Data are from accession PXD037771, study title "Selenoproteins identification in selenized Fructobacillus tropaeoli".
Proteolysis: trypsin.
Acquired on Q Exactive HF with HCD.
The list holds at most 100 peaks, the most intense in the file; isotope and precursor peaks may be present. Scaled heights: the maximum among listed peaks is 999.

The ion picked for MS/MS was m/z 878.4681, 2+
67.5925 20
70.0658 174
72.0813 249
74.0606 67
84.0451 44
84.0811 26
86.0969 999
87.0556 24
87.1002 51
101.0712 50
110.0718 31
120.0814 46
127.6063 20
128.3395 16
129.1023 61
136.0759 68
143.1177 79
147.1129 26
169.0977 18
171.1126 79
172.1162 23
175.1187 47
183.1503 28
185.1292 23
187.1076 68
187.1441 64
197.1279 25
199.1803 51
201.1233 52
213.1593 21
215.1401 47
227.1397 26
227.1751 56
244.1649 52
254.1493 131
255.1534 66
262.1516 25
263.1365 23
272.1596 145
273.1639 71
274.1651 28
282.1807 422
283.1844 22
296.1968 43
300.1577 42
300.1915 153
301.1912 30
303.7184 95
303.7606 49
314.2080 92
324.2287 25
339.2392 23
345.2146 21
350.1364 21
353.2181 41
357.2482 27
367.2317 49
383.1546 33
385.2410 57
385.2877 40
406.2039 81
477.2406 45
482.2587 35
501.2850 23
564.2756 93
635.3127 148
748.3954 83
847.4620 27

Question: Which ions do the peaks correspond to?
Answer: 175.1187: y1+, 262.1516: y2+, 406.2039: y4+, 477.2406: y5+, 564.2756: y6+, 635.3127: y7+, 748.3954: y8+, 847.4620: y9+, 187.1076: b2+, 300.1915: b3+, 169.0977: b2-H2O+, 282.1807: b3-H2O+, 185.1292: int LA, 199.1803: int LL-CO, 201.1233: int SL, 213.1593: int VI, 227.1751: int LL, 254.1493: int IAS-H2O, 272.1596: int IAS, 296.1968: int SLL-H2O, 300.1577: int LAD, 314.2080: int SLL, 350.1364: int ADY, 385.2410: int SLLA, 72.0813: immonium V, 86.0969: immonium L/I, 120.0814: immonium F, 136.0759: immonium Y, 87.1002: immonium L/I isotope, 283.1844: b3-H2O+ isotope

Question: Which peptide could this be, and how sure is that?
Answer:
* VSLLADYFVIASAGSSR	almost certain

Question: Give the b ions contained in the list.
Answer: b2 and b3.

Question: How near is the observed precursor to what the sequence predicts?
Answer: The theoretical m/z is 878.4674, which gives an error of +0.8 ppm.

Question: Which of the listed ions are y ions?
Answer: y1, y2, y4, y5, y6, y7, y8 and y9.

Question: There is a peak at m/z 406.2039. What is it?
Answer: The identity of the m/z 406.2039 peak is y4+: the last 4 residues (GSSR), charge 1+.